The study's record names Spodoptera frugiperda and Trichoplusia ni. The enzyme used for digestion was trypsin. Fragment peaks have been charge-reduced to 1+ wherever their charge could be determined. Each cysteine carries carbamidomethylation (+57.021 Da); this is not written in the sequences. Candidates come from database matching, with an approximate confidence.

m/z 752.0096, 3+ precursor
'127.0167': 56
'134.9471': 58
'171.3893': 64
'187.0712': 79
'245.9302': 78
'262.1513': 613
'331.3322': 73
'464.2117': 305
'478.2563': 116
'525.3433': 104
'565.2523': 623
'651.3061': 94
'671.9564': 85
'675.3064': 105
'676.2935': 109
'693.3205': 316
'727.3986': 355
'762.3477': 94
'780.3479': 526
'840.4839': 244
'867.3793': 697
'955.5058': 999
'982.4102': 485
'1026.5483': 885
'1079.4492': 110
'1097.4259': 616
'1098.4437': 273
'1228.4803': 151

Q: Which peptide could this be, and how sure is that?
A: KLLEGGEIDAMDDSSQTSDSR
Posterior probability: 0.99

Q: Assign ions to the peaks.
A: 187.0712 is internal-EG, 262.1513 is y2, 464.2117 is y4, 478.2563 is b9^2, 565.2523 is y5, 675.3064 is y6-H2O, 676.2935 is y6-NH3, 693.3205 is y6, 727.3986 is b7, 762.3477 is y7-H2O, 780.3479 is y7, 840.4839 is b8, 867.3793 is y8, 955.5058 is b9, 982.4102 is y9, 1026.5483 is b10, 1097.4259 is y10, 1228.4803 is y11

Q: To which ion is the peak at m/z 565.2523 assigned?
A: At m/z 565.2523: y5, corresponding to the last 5 residues (TSDSR), charge 1+.

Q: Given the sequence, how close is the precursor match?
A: Theoretical m/z 752.0095; mass error +0.1 ppm.